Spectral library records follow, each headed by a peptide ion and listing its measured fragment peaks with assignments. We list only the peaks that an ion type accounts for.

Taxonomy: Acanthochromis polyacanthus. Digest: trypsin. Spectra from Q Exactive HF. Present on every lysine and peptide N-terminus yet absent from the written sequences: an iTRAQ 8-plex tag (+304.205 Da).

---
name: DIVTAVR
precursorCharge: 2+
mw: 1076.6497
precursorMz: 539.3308
mz: [175.119, 420.238, 658.429, 533.322, 158.092, 545.335, 257.160, 632.386, 112.087, 804.472, 305.209, 429.247, 345.224, 733.426, 786.458, 157.109, 446.265]
rel: [999, 578, 384, 290, 193, 136, 121, 110, 71, 69, 64, 63, 58, 56, 42, 39, 36]
ion: ["y1", "b1", "y6", "b2", "y1-NH3", "y5", "y2-NH3", "b3", "R-NH3 immonium", "b5", "whole tag", "y4-NH3", "y3", "b4", "b5-H2O", "y1-H2O", "y4"]
Confidence: 99%

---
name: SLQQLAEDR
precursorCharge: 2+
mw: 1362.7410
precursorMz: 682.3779
mz: [175.119, 290.146, 392.241, 972.511, 761.442, 305.210, 490.225, 158.093, 633.383, 112.087, 505.327, 731.369, 101.071, 859.425, 874.525, 603.302, 273.120, 419.187, 487.312, 102.055]
rel: [999, 322, 187, 145, 133, 111, 102, 99, 93, 86, 79, 49, 48, 46, 40, 35, 35, 35, 33, 33]
ion: ["y1", "y2", "b1", "y8", "b4", "whole tag", "y4", "y1-NH3", "b3", "R-NH3 immonium", "b2", "y6", "Q immonium", "y7", "b5", "y5", "y2-NH3", "y3", "b2-H2O", "E immonium"]
Confidence: 99%

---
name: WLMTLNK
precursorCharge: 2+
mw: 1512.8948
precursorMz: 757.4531
mz: [491.289, 305.210, 451.316, 604.374, 910.530, 735.416, 565.358, 463.296, 779.500, 576.385, 678.450, 836.467, 1064.588, 818.456, 1063.588, 949.544]
rel: [999, 755, 694, 533, 397, 380, 349, 349, 171, 156, 155, 154, 150, 145, 130, 120]
ion: ["b1", "whole tag", "y1", "b2", "y5", "b3", "y2", "a1", "y4", "a2", "y3", "b4", "b6 13C", "b4-H2O", "b6", "b5"]
Confidence: 99%

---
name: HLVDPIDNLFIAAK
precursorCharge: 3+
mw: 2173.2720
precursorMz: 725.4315
mz: [593.389, 451.315, 769.448, 522.353, 706.474, 305.209, 442.268, 110.071, 654.425, 853.547, 604.830, 555.354, 326.170, 440.212, 661.371, 1094.607, 1208.639, 505.320, 547.809, 979.578, 385.229, 433.751]
rel: [999, 965, 946, 604, 519, 504, 460, 448, 428, 330, 304, 303, 273, 240, 172, 164, 154, 145, 145, 134, 128, 121]
ion: ["y3", "y1", "b4", "y2", "y4", "whole tag", "b1", "H immonium", "b3", "y5", "b8^2+", "b2", "internal-DPI", "internal-PIDN", "b9^2+", "b7", "b8", "y2-NH3", "b7^2+", "b6", "b4^2+", "b5^2+"]
Confidence: 99%

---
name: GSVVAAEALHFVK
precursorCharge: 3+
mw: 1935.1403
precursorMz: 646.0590
mz: [110.072, 451.317, 550.385, 697.455, 989.555, 305.211, 718.441, 1102.637, 548.332, 102.056, 918.520, 834.516, 789.472, 362.232, 449.263]
rel: [999, 522, 228, 195, 181, 174, 115, 111, 110, 106, 104, 93, 90, 81, 29]
ion: ["H immonium", "y1", "y2", "y3", "b8", "whole tag", "b5", "b9", "b3", "E immonium", "b7", "y4", "b6", "b1", "b2"]
Confidence: 90%